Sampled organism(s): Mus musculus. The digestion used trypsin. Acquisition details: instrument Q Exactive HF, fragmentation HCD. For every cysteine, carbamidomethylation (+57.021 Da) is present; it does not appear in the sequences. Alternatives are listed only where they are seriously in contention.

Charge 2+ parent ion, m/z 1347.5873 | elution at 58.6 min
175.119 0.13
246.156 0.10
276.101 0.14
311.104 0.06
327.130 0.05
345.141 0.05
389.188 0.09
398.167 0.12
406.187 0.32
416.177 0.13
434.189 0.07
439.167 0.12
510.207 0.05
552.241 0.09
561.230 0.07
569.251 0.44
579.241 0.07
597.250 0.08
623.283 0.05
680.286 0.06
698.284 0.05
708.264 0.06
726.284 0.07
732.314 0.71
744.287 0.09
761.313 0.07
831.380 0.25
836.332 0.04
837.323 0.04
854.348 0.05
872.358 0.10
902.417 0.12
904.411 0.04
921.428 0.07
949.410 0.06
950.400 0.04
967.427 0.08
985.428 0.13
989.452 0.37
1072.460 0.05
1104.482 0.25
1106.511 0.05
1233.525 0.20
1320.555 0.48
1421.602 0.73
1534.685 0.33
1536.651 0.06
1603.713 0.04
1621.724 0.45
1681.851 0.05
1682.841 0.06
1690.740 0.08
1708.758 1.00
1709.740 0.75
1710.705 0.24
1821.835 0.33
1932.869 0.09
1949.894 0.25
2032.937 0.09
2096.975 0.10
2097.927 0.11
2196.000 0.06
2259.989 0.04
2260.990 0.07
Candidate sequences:
1) SSSTAYM(ox)QLSSLTSEDSAVYYCAR isolated at M+1, good
PTMs: oxidation on M7
Share of listed intensity explained: 78%
Measured neutral mass: 2693.160 Da (M+1 peak)
Fragment annotation:
y15	1708.758
y12	1421.602
y5	732.314
y11	1320.555
y14	1621.724
y4	569.251
y8	989.452
y13	1534.685
y16	1821.835
y3	406.187
y6	831.380
y9	1104.482
y17	1949.894
y10	1233.525
internal M(ox)Q	276.101
y1	175.119
b9	985.428
b5-H2O	416.177
internal YM(ox)Q	439.167
y7	902.417
y2	246.156
y17-NH3	1932.869
y18-CH4SO	2032.937
internal M(ox)QL	389.188
b7	744.287
b9-H2O	967.427
y15-H2O	1690.740
b6	597.250
b9-CH4SO	921.428
b6-H2O	579.241
b7-H2O	726.284
y19 M+1	2260.990
b5	434.189
b7-CH4SO	680.286
internal YM(ox)	311.104
y19-CH4SO	2196.000
b4-H2O	345.141
b10	1072.460
y19	2259.989
y14-H2O	1603.713